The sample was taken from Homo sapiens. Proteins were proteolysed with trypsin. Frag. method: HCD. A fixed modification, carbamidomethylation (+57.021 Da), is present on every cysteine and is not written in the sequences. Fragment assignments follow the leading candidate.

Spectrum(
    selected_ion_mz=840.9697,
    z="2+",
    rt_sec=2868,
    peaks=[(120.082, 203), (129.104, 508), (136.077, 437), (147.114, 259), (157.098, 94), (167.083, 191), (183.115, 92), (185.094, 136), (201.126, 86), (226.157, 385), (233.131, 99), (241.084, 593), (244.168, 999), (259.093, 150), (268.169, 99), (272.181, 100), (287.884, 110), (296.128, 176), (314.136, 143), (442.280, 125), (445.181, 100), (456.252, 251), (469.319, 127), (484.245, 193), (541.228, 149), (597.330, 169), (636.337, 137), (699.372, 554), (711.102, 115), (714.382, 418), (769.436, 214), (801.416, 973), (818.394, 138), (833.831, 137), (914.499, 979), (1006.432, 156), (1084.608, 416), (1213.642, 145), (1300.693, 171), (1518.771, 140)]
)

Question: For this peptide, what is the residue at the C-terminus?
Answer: The residue is lysine (K).

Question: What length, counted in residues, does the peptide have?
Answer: A total of 17 residues.

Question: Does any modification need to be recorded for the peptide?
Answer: None to report.

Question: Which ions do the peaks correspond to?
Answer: y1 +K = 147.114 | y2 +P = 244.168 | y7 = 714.382 | y8 +S = 801.416 | y9 +L = 914.499 | y11 +GI = 1084.608 | y12 +E = 1213.642 | y13 +S = 1300.693 | y14^2 +P = 699.372 | b6 = 597.330 | y1-H2O = 129.104 | y2-H2O = 226.157 | b7-H2O = 636.337 | int PS-CO = 157.098 | int PS-H2O = 167.083 | int LS-H2O = 183.115 | int PS = 185.094 | int LS = 201.126 | int GLP = 268.169 | int PSE-H2O = 296.128 | int PSE = 314.136 | int PSEGI = 484.245

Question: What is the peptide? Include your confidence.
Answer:
1. LGLPSEGILSGDNALPK [0.99]

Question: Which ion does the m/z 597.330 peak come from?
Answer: m/z 597.330 corresponds to b6, i.e. the first 6 residues (LGLPSE), charge 1+.

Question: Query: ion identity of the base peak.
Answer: At m/z 244.168 the ion is y2, which denotes the last 2 residues (PK), charge 1+.